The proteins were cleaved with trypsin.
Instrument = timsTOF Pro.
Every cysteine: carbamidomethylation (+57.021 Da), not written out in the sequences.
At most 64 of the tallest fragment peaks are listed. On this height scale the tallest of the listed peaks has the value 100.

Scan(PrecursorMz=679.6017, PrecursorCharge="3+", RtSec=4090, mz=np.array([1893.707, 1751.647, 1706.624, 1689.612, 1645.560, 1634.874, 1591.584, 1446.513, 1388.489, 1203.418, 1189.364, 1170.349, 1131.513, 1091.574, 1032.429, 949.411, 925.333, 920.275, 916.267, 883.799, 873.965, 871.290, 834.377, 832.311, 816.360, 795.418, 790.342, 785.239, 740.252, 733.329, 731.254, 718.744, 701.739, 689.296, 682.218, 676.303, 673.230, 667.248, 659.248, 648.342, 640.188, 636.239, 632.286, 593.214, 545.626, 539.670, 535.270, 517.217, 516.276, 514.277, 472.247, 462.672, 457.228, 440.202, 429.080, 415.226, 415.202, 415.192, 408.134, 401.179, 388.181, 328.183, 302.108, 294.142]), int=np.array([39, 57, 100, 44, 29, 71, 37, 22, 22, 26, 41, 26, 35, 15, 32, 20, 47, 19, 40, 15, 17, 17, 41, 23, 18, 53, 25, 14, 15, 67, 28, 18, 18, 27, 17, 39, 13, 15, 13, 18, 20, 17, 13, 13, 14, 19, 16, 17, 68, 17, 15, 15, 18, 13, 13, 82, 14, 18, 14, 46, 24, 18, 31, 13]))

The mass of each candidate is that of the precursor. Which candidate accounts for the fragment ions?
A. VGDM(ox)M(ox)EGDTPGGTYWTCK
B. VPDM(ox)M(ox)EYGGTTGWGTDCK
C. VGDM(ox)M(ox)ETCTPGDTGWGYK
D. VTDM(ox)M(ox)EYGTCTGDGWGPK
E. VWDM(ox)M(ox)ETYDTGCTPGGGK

E (VWDM(ox)M(ox)ETYDTGCTPGGGK).

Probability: 99%
Fragment assignments:
| m/z | ion |
|---|---|
| 401.179 | b3 |
| 415.226 | y5 |
| 516.276 | y6 |
| 676.303 | y7 |
| 733.329 | y8 |
| 816.360 | y9-H2O |
| 834.377 | y9 |
| 925.333 | b7 |
| 949.411 | y10 |
| 1203.418 | b9 |
| 1751.647 | y16 |